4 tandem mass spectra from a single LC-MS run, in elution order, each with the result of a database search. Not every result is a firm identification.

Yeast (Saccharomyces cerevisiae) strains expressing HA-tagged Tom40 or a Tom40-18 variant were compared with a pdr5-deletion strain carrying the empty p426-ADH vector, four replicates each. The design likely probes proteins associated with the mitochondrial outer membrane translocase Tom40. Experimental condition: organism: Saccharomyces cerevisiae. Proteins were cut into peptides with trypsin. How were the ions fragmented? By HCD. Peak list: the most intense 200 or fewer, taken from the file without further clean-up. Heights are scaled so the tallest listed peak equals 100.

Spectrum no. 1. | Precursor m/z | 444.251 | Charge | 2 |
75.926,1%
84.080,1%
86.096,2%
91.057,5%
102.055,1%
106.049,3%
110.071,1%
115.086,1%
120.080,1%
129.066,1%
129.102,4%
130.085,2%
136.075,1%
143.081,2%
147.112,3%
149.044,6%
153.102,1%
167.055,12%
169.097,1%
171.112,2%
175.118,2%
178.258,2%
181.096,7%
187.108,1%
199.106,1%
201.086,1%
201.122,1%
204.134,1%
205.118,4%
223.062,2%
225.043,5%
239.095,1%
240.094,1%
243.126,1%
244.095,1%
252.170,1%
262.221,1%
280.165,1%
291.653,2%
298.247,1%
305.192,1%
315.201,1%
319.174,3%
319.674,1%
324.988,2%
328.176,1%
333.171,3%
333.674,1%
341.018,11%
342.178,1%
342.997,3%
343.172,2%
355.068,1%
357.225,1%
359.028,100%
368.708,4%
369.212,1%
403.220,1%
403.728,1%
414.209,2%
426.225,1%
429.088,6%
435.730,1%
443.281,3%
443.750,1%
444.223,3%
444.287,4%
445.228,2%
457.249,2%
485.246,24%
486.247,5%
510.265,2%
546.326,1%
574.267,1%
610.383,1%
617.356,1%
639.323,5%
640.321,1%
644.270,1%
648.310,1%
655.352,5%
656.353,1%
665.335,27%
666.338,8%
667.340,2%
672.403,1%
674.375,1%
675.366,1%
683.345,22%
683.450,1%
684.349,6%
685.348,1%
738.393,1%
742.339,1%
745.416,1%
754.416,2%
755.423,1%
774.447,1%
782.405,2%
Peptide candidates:
- AAAGAGSAALK - good
Calculated mass: 886.4872 Da; Intensity explained: 5%; Order taken from the database: G6-L10
Peaks accounted for: 129.10: y_1-H2O | 147.11: y_1 | 143.08: b_2 | 130.09: y_1-NH3 | 86.10: Imm-L/I | 674.38: y_8 | 342.18: b_5 | 84.08: Imm-K-NH3 | 546.33: y_6 | 435.73: p-NH3++ | 745.42: y_9 | 115.09: a_2 | 617.36: y_7

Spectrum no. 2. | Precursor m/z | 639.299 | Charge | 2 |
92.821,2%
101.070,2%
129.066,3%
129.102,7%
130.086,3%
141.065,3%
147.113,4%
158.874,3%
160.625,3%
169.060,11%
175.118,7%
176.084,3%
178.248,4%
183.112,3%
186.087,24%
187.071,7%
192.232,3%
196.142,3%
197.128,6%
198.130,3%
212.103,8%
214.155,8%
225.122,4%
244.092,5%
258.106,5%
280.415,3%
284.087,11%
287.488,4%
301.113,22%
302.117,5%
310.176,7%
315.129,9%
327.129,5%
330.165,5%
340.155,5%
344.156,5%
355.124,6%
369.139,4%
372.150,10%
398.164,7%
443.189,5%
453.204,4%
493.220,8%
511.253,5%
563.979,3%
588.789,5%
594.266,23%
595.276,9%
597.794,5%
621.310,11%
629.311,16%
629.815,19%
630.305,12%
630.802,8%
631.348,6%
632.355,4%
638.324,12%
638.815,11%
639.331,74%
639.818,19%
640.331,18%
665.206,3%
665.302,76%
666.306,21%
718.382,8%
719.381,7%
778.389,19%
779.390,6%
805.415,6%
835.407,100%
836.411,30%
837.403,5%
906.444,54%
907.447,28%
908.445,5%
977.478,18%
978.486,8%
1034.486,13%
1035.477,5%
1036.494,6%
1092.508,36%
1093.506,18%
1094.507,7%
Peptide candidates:
- GQDAAGIATC[+71.0371]GSR - good
Peaks accounted for: 835.41: y_8 | 665.30: y_6 | 906.44: y_9 | 1092.51: y_11 | 836.41: y_8 isotope | 907.45: y_9 isotope | 186.09: b_2 | 594.27: y_5 | 301.11: b_3 | 666.31: y_6 isotope | 778.39: y_7 | 1093.51: y_11 isotope | 977.48: y_10 | 169.06: b_2-NH3 | 284.09: b_3-NH3 | 372.15: b_4 | 315.13: int QDA | 978.49: y_10 isotope | 493.22: y_4 | 1094.51: y_11 2nd isotope | 187.07: int DA | 175.12: y_1 | 779.39: y_7 isotope | 355.12: b_4-NH3 | 443.19: b_5 | 908.45: y_9 2nd isotope | 344.16: a_4 | 258.11: int DAA | 302.12: b_3 isotope | 244.09: int QD | 129.07: int AG | 101.07: Imm-Q
Probably co-isolated: QLDNSSGTGQLR (2+, m/z 638.32): 631.35: y_6 | 718.38: y_7 | 805.42: y_8 | 1034.49: y_10

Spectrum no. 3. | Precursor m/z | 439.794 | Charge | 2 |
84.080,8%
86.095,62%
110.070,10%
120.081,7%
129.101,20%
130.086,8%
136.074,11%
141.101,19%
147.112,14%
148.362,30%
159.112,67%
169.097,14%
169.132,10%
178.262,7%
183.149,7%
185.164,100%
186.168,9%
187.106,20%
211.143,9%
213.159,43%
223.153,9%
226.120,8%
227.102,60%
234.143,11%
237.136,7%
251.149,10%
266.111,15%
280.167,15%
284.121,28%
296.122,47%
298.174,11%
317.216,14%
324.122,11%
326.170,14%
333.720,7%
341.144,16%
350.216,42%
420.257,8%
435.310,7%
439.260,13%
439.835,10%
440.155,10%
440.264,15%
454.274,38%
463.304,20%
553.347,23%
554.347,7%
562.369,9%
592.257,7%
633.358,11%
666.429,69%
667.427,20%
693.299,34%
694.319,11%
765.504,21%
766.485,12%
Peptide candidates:
- IVLVHLGK - firm
Calculated mass: 877.5749 Da; Intensity explained: 52%; Order taken from the database: L6-G7
Peaks accounted for: 185.16: a_2 | 666.43: y_6 | 86.10: Imm-L/I | 213.16: b_2 | 350.22: int LVH | 454.27: y_4 | 553.35: y_5 | 765.50: y_7 | 187.11: y_2-NH3 | 129.10: y_1-H2O | 667.43: y_6 isotope | 463.30: int LVHL | 317.22: y_3 | 147.11: y_1 | 110.07: Imm-H | 251.15: int HL | 186.17: a_2 isotope | 223.15: int HL-CO | 562.37: b_5 | 130.09: y_1-NH3 | 84.08: Imm-K-NH3 | 333.72: y_6++ | 554.35: y_5 isotope | 237.14: int VH

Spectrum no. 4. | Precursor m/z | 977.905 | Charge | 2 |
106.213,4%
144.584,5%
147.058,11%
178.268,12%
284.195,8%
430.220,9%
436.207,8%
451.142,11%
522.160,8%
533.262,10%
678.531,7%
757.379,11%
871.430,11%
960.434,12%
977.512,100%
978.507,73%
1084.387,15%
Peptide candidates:
- VIAC[+71.0371]AIDNPEAC[+71.0371]EM[+15.9949]C[+71.0371]SG - tentative
Peaks accounted for: 1084.39: y_9 | 757.38: b_7 | 871.43: b_8 | 284.20: b_3